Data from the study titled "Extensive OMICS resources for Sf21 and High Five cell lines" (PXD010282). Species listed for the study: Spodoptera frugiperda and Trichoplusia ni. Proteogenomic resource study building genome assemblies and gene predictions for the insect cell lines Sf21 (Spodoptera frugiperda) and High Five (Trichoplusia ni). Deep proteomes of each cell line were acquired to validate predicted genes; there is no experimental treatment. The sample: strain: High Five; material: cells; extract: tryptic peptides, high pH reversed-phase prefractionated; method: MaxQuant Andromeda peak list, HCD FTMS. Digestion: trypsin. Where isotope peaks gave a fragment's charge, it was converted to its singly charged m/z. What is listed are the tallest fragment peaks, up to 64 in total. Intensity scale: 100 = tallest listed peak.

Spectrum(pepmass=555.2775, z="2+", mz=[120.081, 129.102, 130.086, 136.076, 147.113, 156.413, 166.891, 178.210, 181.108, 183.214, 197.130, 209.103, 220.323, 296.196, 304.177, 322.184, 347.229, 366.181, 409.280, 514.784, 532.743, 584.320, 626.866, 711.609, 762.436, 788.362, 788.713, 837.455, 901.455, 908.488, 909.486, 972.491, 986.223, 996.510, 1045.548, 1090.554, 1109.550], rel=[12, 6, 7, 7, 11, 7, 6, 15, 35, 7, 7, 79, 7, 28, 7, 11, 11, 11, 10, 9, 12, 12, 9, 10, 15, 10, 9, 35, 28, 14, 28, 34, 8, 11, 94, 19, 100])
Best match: HAIYVM(ox)TMK, probability 0.75; HAIYVMTM(ox)K, probability 0.25
Peak labels, assuming the first:
- y(1)-18, 129.102
- y(1)-17, 130.086
- Imm-Y, 136.076
- y(1), 147.113
- a(2), 181.108
- b(2), 209.103
- b(3)-18, 304.177
- b(3), 322.184
- b(6)^2, 366.181
- b(5), 584.320
- y(6), 788.362
- y(7)-64, 837.455
- y(7), 901.455
- y(8)-64, 908.488
- y(8), 972.491
- precursor, 1109.550